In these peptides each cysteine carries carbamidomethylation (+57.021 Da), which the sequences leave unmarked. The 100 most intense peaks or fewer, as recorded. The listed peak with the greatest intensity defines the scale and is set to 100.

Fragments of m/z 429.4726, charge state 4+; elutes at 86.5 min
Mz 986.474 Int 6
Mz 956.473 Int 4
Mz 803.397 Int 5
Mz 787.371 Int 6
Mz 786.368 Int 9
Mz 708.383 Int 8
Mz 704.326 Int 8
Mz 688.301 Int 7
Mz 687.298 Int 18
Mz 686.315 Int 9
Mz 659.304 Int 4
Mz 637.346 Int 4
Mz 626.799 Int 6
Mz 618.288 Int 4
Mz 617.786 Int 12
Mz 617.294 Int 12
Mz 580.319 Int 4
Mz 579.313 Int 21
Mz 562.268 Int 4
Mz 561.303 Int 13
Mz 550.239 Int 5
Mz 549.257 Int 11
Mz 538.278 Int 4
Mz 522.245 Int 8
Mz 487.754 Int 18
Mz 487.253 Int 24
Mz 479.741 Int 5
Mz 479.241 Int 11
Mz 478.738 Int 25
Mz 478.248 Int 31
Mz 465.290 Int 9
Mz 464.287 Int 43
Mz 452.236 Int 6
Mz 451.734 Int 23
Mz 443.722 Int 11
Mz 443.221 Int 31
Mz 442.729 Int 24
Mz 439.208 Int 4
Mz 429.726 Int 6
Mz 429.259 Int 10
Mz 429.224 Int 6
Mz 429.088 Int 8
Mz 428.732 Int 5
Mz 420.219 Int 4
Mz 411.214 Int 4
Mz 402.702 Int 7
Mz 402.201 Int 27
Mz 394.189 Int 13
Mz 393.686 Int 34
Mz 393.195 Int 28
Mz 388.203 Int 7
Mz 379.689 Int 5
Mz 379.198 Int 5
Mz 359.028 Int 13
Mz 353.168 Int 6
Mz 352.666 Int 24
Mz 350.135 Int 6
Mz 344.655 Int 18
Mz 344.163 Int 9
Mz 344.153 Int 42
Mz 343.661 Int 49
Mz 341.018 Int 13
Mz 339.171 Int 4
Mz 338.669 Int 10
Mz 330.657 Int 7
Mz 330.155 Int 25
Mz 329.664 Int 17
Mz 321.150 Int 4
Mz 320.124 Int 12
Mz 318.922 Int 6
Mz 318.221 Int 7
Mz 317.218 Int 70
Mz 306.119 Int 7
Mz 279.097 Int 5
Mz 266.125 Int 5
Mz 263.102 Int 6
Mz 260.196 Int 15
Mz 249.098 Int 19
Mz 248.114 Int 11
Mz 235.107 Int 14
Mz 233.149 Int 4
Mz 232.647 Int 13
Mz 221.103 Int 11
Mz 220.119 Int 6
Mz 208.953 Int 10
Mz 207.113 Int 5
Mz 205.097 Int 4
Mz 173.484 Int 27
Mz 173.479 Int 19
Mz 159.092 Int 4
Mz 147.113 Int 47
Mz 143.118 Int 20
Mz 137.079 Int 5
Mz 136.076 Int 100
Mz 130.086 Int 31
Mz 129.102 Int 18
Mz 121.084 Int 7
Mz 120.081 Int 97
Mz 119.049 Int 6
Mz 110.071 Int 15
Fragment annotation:
110.07 → Imm-H
120.08 → Imm-F
121.08 → Imm-F isotope
129.10 → y1-H2O
130.09 → y1-NH3
136.08 → Imm-Y
137.08 → Imm-Y isotope
147.11 → y1
205.10 → FG internal
207.11 → AY-CO internal
232.65 → y4++
233.15 → y4++ isotope
235.11 → AY internal
248.11 → b2-H2O
249.10 → b2-NH3
260.20 → y2
263.10 → DF internal
266.13 → b2
279.10 → YD internal
306.12 → b3-NH3
317.22 → y3
318.22 → y3 isotope
320.12 → DFG internal
343.66 → b6-H2O++
344.15 → b6-NH3++
344.16 → b6-H2O++ isotope
344.66 → b6-NH3++ isotope
350.14 → AYD internal
352.67 → b6++
353.17 → b6++ isotope
393.20 → b7-H2O++
393.69 → b7-NH3++
394.19 → b7-NH3++ isotope
402.20 → b7++
402.70 → b7++ isotope
439.21 → HGPF internal
442.73 → b8-H2O++
443.22 → b8-NH3++
443.72 → b8-NH3++ isotope
451.73 → b8++
452.24 → b8++ isotope
464.29 → y4
465.29 → y4 isotope
478.25 → b9-H2O++
478.74 → b9-NH3++
479.24 → b9-NH3++ isotope
479.74 → b9-NH3++ 2nd isotope
487.25 → b9++
487.75 → b9++ isotope
549.26 → b5-H2O
550.24 → b5-NH3
561.30 → y5-H2O
579.31 → y5
580.32 → y5 isotope
617.29 → b11-H2O++
617.79 → b11-NH3++
618.29 → b11-NH3++ isotope
686.32 → b6-H2O
687.30 → b6-NH3
688.30 → b6-NH3 isotope
704.33 → b6
786.37 → b7-NH3
787.37 → b7-NH3 isotope
803.40 → b7
956.47 → b9-NH3
Match: QHGPFHVVAYDFGIK (99%)
Molecular formula: C82H115N21O20 | Theoretical neutral mass: 1713.8627 Da | Share of listed intensity explained: 80% | Bonds covered: 10 of 14 | Protein: Carbamoyl phosphate synthase arginine-specific small chain (CHLRE_06g308500v5, A8IMN5) | Protein positions: 266-280 | Taxon: Chlamydomonas reinhardtii | Precursor neutral mass: 1713.861 Da | Order taken from the database: Q1-H2, G3-H6

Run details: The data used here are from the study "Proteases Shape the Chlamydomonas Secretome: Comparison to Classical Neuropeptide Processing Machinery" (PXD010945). Organism of origin: Chlamydomonas reinhardtii. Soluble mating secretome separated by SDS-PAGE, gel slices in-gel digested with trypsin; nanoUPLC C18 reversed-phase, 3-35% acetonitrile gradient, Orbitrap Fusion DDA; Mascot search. Sample details: material: soluble secretome of mating gametes; extract: SDS-PAGE gel slice, tryptic digest. The digest was prepared with trypsin. MS/MS on Orbitrap Fusion, fragmentation by HCD.